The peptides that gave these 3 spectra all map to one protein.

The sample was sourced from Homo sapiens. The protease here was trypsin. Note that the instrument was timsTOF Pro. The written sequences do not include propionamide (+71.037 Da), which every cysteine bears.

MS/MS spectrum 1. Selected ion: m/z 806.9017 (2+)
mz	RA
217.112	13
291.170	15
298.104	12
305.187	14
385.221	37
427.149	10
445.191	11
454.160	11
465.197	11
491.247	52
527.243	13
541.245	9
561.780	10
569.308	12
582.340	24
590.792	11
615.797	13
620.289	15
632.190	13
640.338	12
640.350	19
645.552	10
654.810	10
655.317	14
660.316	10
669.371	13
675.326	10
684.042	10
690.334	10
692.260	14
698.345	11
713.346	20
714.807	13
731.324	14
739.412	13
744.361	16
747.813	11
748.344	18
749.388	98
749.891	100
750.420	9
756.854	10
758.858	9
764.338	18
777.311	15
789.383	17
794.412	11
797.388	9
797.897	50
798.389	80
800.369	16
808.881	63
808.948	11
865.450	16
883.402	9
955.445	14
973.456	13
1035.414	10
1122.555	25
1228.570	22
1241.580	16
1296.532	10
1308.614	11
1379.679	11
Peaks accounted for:
305.19 y3
385.22 b3
491.25 y5
561.78 b10^2
569.31 b5
620.29 y6
640.34 b6
654.81 b12^2
655.32 b12^2 isotope
690.33 b13^2
731.32 y7-17
748.34 y7
749.39 y14^2
749.89 y14^2 isotope
797.90 prec-18^2
798.39 prec-17^2
865.45 b8
955.45 y9-18
973.46 y9
1122.56 b10
1228.57 y12
1308.61 b12
1379.68 b13
Candidates:
* DLRPSAPQQEGEASK	0.99

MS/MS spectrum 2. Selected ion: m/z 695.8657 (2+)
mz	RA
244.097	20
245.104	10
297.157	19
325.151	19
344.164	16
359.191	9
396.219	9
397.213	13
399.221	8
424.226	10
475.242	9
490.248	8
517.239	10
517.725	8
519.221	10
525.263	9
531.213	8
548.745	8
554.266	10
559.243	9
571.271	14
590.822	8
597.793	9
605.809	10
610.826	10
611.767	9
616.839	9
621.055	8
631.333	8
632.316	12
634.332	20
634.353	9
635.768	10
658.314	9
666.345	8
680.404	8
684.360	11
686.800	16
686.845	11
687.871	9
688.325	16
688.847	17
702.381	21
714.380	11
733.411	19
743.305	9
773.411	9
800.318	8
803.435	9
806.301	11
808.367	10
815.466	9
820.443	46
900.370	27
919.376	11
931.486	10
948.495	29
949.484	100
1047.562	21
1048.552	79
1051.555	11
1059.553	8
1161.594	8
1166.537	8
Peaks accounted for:
244.10 b2
325.15 b3-18
359.19 int. TSVA
424.23 b4-18
475.24 y9^2
571.27 b5
631.33 y12^2
634.33 y6
658.31 b6
686.85 prec-18^2
733.41 y7
820.44 y8
931.49 y9-18
949.48 y9
1048.55 y10
Candidates:
* ENVVQ(+0.98)SVTSVAEK	0.95

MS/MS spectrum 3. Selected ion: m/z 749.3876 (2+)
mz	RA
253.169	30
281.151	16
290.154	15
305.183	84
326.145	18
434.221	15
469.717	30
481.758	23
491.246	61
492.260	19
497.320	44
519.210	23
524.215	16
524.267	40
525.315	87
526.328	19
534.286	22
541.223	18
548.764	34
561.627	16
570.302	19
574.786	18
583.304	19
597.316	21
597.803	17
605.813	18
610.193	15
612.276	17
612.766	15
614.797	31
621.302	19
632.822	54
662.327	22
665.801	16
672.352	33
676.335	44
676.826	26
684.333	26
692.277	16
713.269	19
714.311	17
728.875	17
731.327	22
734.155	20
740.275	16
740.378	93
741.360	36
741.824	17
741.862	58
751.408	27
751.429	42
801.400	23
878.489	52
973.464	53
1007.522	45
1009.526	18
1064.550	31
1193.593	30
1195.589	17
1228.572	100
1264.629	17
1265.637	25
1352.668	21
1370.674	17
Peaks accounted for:
253.17 b2-17
305.18 y3
434.22 y4
491.25 y5
497.32 a5
524.27 b10-17^2
525.32 b5
614.80 y12^2
632.82 b12^2
676.34 b13^2
684.33 y13-17^2
731.33 y7-17
740.38 prec-18^2
878.49 b8
973.46 y9
1007.52 b9
1064.55 b10
1193.59 b11
1228.57 y12
1264.63 b12
1265.64 b12 isotope
Candidates:
* LRPSAPQQEGEASK	0.99

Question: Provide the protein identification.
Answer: Gamma-synuclein (SNCG, O76070).

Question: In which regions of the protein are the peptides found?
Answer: ENVVQSVTSVAEK (46-58), DLRPSAPQQEGEASK (99-113), LRPSAPQQEGEASK (100-113).

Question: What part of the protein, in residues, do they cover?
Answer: covered=28; length=127 residues; coverage=22%